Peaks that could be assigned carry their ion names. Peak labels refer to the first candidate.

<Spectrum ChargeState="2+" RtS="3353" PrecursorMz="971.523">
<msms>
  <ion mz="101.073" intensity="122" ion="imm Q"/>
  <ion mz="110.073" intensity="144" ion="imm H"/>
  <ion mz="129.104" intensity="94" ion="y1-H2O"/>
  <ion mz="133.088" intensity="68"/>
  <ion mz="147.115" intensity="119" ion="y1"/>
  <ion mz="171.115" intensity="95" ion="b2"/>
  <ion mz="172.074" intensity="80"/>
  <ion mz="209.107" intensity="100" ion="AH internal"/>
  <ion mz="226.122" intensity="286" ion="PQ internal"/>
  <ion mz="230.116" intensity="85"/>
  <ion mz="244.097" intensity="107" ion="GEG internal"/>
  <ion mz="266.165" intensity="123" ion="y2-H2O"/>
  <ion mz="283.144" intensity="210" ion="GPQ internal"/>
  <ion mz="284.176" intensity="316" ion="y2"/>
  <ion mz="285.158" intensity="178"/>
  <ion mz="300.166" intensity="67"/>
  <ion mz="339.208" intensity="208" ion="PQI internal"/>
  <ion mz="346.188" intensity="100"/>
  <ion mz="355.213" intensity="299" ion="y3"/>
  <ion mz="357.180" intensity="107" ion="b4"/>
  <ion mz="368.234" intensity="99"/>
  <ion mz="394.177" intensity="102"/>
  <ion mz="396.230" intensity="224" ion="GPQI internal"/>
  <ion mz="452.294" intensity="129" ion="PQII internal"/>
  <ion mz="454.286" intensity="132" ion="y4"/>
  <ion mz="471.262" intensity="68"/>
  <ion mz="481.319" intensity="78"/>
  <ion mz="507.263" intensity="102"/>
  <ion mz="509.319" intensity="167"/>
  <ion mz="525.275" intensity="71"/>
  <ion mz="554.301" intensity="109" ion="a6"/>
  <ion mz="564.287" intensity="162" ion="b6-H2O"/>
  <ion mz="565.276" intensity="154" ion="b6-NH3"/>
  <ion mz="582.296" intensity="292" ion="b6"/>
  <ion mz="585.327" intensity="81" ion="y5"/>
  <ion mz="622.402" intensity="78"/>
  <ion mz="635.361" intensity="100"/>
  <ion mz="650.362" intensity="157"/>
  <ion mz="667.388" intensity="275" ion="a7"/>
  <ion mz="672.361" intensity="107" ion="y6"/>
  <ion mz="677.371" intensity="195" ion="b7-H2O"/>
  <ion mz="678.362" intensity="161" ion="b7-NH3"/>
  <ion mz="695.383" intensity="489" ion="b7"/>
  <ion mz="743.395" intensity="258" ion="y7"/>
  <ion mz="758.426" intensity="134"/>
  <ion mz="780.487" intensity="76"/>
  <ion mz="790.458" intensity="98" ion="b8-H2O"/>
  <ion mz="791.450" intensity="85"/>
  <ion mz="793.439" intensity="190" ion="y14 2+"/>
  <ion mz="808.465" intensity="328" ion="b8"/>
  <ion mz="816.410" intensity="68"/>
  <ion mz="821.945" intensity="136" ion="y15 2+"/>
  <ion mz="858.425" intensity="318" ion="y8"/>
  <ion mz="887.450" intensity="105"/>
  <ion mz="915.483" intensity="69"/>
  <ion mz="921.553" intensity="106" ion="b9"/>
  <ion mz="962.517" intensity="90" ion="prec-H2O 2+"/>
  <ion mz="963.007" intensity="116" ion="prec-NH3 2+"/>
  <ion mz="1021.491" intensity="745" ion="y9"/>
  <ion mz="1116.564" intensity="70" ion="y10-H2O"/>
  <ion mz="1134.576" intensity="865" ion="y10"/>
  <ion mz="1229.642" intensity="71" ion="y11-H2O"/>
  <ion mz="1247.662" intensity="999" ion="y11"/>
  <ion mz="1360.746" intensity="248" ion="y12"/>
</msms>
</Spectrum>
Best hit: LGEGPQIIIYDASMVAHK
Match confidence: 99%
PTMs: none
Molecular formula: C87H140N22O26S
Monoisotopic mass: 1941.0030 Da
Backbone bonds with an ion: 15 of 17
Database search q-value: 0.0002
Protein: Peptidase M28 (CKN69_08215, A0A7Z8CZ77)
Location: 255-272
Observed mass: 1941.031 Da

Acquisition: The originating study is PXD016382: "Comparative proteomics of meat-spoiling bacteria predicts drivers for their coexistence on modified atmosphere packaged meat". Five meat-spoiling bacteria (Brochothrix thermosphacta and four lactic acid bacteria of the genera Carnobacterium and Leuconostoc) were grown in a meat simulation medium under constant aeration with air, 100% N2, 30% CO2/70% O2 or 30% CO2/70% N2. The study asks how oxygen and carbon dioxide reshape each species' proteome, using label-free quantitative proteomics of exponential-phase cells from triplicate cultures. Sample details: material: bacterial cells; medium: meat simulation medium; time: exponential growth phase. For digestion, trypsin was used. The mass spectrometer used was Q Exactive HF-X, with HCD as the fragmentation method.